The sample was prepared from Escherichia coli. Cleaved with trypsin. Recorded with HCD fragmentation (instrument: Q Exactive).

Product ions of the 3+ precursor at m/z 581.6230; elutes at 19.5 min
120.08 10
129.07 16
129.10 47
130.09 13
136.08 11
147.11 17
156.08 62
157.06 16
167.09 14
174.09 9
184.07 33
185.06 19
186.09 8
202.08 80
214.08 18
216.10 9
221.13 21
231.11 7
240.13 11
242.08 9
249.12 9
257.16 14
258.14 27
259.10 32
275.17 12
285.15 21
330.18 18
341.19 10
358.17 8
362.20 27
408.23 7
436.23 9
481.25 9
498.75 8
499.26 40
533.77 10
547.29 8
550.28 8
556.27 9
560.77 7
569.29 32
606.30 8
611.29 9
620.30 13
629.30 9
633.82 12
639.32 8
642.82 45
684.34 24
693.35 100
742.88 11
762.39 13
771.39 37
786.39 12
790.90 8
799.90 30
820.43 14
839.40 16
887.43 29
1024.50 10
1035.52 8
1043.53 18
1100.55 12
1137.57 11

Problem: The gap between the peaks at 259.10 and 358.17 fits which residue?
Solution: With a residue mass of 99.07, valine (V) matches the gap of 99.07.

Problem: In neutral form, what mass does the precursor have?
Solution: With 1.00728 as the proton mass, (m/z − 1.00728) × 3 = 1741.847 Da.

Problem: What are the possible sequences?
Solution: [Carbamidomethyl]-SGGVTFAARPQDHSQK
Reliability: 85%

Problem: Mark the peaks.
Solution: 120.08 Imm-F; 129.10 y1-H2O; 130.09 y1-NH3; 147.11 y1; 174.09 a2; 184.07 b2-H2O; 202.08 b2; 216.10 internal-SQ; 221.13 internal-TF-CO; 231.11 a3; 249.12 internal-TF; 257.16 y2-H2O; 258.14 y2-NH3; 259.10 b3; 275.17 y2; 330.18 a4; 358.17 b4; 362.20 y3; 481.25 y4-H2O; 499.26 y4; 533.77 y9++; 560.77 y10-NH3++; 569.29 y10++; 633.82 y11-H2O++; 642.82 y11++; 684.34 y12-H2O++; 693.35 y12++; 742.88 y13++; 762.39 y14-H2O++; 771.39 y14++; 790.90 y15-H2O++; 799.90 y15++; 839.40 y7; 887.43 b9-NH3; 1137.57 y10

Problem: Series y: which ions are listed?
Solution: y1, y2, y3, y4, y7, y9, y10, y11, y12, y13, y14 and y15.